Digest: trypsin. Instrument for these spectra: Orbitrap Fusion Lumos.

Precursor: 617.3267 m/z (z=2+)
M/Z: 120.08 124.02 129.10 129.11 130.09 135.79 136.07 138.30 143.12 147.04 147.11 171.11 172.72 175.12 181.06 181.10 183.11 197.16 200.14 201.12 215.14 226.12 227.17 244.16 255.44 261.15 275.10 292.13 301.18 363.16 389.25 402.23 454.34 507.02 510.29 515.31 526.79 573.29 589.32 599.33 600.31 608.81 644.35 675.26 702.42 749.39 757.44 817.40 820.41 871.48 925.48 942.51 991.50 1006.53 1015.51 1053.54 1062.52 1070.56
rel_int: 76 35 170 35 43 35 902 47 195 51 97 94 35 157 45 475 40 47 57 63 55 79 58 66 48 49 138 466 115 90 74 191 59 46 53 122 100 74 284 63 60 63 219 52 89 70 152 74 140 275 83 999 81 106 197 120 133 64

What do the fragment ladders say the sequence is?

The precursor's neutral mass is 1232.639 Da, given m/z 617.3267 and charge 2+.

y ladder, read from the C-terminal end, beginning with water plus a proton (19.018):
y1 147.11: +128.09 = K
y2 244.16: +97.05 = P
y3 301.18: +57.02 = G
y4 402.23: +101.05 = T
y5 515.31: +113.08 = L/I
y6 644.35: +129.04 = E
y7 757.44: +113.09 = L/I
y8 871.48: +114.04 = N
y9 942.51: +71.03 = A
Spacing between the final y ion and MH+: 291.14 = a gap, perhaps Q + Y

b series from the N-terminal end, starting value H+ (1.007):
b2 292.13: +291.12 = a gap, perhaps Q + Y
b3 363.16: +71.03 = A

The steps fix <gap 291.12>ANLELTGPK, where a mass stands for residues that they leave open. Each L may be isoleucine.

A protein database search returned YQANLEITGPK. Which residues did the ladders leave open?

YQ accounts for the 291.12 gap (calc. 291.122).
The whole peptide comes to 1232.640 Da, against 1232.639 measured.

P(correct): 99%
Labelled peaks: 129.10 = y1-18 | 130.09 = y1-17 | 136.07 = imm. Y | 147.11 = y1 | 215.14 = internal-IT | 244.16 = y2 | 275.10 = b2-17 | 292.13 = b2 | 301.18 = y3 | 363.16 = b3 | 402.23 = y4 | 515.31 = y5 | 526.79 = y10-18^2+ | 608.81 = p-17^2+ | 644.35 = y6 | 757.44 = y7 | 871.48 = y8 | 942.51 = y9 | 1053.54 = y10-17